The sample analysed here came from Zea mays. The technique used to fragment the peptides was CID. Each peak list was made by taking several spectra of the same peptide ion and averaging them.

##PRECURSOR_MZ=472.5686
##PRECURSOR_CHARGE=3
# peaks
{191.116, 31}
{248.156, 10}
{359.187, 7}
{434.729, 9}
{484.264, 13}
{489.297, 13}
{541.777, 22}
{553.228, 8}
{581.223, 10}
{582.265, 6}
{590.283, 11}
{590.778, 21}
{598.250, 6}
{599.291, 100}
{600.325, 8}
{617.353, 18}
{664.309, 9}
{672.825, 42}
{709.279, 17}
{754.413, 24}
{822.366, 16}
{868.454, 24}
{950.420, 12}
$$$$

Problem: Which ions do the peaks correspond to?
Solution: y10++ (599.291), y11++ (672.825), a2 (191.116), y6 (754.413), y7 (868.454), y9++ (541.777), y10-NH3++ (590.778), y5 (617.353), y4 (489.297), y8++ (484.264), y10-H2O++ (590.283), y2 (248.156), y7++ (434.729), y11-NH3++ (664.309), y5-NH3 (600.325), y3-NH3 (359.187)

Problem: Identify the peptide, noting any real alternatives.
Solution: AFDDVNHQLQTK, probability 99%